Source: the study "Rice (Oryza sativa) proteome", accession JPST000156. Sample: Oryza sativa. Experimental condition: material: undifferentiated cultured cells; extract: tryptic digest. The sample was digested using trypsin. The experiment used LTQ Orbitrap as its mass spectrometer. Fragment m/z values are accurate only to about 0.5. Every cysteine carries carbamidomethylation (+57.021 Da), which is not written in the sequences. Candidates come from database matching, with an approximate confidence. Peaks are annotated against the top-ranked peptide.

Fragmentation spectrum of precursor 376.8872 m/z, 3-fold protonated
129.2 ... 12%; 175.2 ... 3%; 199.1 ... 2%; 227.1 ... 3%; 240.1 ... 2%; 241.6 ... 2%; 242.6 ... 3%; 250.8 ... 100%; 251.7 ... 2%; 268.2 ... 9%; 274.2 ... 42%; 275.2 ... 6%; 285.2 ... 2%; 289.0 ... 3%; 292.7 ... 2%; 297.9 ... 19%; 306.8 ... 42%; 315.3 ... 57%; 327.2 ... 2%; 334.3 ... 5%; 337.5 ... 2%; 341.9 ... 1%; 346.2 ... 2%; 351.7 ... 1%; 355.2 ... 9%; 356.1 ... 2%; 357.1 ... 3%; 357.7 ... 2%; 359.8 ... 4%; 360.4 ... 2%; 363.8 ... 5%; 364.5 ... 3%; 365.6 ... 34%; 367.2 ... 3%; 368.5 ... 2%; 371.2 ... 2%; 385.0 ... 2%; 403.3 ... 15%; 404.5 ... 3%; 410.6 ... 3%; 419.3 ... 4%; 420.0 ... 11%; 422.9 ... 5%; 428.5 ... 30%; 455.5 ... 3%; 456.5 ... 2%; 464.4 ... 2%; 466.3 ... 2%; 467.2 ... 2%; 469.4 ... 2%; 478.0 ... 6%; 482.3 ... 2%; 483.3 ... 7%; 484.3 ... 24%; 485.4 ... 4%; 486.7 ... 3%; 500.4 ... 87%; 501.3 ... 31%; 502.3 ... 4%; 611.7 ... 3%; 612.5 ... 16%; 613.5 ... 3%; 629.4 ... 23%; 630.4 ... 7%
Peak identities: 175.2 = y1, 274.2 = y2, 403.3 = y3, 500.4 = y4, 250.8 = y4^2, 422.9 = y7^2, 629.4 = b5, 363.8 = b6^2, 428.5 = b7^2, 268.2 = b2-NH3, 484.3 = b4-NH3, 404.5 = y3 13C, 485.4 = b4-NH3 13C, 630.4 = b5 13C
Matches:
  KRSEKPEVR (confidence 99%)
Precursor error: -1.2 ppm
Explained intensity: 51%
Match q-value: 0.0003
Order not shown by the fragments: K1-R2, S3-K5